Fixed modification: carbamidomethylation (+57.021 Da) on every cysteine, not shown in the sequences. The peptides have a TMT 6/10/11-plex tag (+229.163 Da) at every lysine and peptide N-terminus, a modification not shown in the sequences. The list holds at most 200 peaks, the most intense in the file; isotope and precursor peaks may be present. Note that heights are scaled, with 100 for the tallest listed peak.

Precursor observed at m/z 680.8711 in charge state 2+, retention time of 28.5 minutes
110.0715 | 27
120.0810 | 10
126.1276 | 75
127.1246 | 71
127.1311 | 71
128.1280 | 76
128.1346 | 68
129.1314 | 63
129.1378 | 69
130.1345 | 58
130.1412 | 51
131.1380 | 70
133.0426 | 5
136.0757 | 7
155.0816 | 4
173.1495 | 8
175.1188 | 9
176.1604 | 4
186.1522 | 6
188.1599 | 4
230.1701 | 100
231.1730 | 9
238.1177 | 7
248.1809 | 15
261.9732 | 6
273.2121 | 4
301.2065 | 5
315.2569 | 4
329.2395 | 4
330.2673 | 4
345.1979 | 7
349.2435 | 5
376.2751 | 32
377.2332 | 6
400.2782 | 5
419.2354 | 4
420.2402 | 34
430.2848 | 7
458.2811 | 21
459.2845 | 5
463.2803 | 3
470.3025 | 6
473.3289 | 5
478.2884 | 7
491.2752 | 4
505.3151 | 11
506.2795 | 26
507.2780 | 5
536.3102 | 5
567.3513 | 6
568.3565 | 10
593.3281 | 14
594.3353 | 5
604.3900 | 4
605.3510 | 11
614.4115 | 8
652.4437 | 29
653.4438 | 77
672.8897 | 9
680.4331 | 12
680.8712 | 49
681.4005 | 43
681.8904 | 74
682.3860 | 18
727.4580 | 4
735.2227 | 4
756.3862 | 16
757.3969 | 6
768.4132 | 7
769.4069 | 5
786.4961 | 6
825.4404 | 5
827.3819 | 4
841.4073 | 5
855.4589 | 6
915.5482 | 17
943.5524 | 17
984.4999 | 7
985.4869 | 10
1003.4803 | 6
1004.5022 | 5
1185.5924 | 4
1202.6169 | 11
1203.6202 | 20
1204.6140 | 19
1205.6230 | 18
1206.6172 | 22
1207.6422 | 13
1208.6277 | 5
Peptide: FEVYGCK - high, 99%
Precursor error: +1.0 ppm | Explained intensity: 58% | Bond coverage: 6 of 6 | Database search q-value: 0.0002 | Protein match: Neuropilin-1 (NRP1, O14786) | Location: 419-425 | Precursor neutral mass: 1359.728 Da | Order taken from the database: none
Assignments:
376.2751	y1
536.3102	y2
593.3281	y3
756.3862	y4
855.4589	y5
984.4999	y6
377.2332	b1
506.2795	b2
605.3510	b3
768.4132	b4
825.4404	b5
349.2435	a1
478.2884	a2
680.8712	precursor++
120.0810	imm(F)
133.0426	imm(C(cam))
136.0757	imm(Y)
230.1701	whole tag
126.1276	reporter
127.1246	reporter
127.1311	reporter
128.1280	reporter
128.1346	reporter
129.1314	reporter
129.1378	reporter
130.1345	reporter
130.1412	reporter
131.1380	reporter
231.1730	whole tag M+1
507.2780	b2 M+1
594.3353	y3 M+1

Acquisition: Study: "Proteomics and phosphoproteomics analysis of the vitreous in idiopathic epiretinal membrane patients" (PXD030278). Origin (species): Homo sapiens. Enzymatic digestion was performed using trypsin. Instrument: Orbitrap Exploris 480, HCD.